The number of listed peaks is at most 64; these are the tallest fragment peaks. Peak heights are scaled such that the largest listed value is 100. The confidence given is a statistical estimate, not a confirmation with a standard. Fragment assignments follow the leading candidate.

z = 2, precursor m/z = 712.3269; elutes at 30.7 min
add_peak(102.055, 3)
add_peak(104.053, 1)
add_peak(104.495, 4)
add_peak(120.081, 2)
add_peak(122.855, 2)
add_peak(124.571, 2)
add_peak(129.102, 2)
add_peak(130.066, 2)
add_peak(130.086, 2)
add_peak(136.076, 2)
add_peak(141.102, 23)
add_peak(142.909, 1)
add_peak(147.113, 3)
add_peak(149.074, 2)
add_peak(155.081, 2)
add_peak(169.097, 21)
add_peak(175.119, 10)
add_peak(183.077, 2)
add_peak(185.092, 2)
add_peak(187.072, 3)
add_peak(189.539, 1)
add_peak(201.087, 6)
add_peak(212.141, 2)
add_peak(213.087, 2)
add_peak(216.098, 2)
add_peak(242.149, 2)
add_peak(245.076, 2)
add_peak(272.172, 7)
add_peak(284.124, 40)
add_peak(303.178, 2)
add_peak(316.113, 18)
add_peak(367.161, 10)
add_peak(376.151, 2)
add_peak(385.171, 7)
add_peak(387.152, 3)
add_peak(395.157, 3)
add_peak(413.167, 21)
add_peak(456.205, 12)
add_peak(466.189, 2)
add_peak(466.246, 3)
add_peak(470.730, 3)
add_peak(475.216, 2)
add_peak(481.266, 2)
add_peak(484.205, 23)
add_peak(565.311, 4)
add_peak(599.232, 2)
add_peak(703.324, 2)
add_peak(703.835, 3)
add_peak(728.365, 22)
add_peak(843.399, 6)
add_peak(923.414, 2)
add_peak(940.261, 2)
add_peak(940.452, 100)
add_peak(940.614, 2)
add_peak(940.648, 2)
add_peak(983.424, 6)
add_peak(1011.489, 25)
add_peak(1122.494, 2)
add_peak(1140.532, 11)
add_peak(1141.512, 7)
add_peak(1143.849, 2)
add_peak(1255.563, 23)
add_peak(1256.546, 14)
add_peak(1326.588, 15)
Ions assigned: 175.119 is y1 +R; 303.178 is y2 +Q; 466.246 is y3 +Y; 565.311 is y4 +V; 728.365 is y5 +Y; 843.399 is y6 +D; 940.452 is y7 +P; 470.730 is y7²⁺; 1011.489 is y8 +A; 1140.532 is y9 +E; 1255.563 is y10 +D; 1326.588 is y11 +A; 169.097 is b2 +PA; 284.124 is b3 +D; 413.167 is b4 +E; 484.205 is b5 +A; 395.157 is b4-H2O; 466.189 is b5-H2O; 141.102 is a2; 385.171 is a4; 456.205 is a5; 703.324 is precursor-H2O²⁺; 183.077 is int. EA-H2O; 185.092 is int. PD-CO; 187.072 is int. AD; 201.087 is int. EA; 213.087 is int. PD; 245.076 is int. DE; 316.113 is int. ADE; 376.151 is int. PDY; 387.152 is int. ADEA; 475.216 is int. PDYV; 102.055 is imm(E); 136.076 is imm(Y)
Match: PADEAPDYVYQR
Assignment confidence: confident
Mods: none
Elemental formula: C63H90N16O22
Precursor mass error: -1.6 ppm
Explained intensity: 82%
Bonds covered: 11 of 11
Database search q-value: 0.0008
Taxon: Paracoccus denitrificans
Termini: one end was not made by the enzyme

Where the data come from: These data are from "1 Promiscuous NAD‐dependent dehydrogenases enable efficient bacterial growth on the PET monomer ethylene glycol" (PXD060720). Species: Paracoccus denitrificans SD1. The study asks which enzymes let Paracoccus denitrificans grow on the PET monomer ethylene glycol. Label-free whole-cell proteomics compared cells grown on ethylene glycol with cells grown on glyoxylate, and also profiled laboratory-evolved strains grown on ethylene glycol. Sample conditions: material: cells. Peptides were generated by digestion with trypsin. The instrument was Orbitrap Exploris 480, and the fragmentation method was HCD.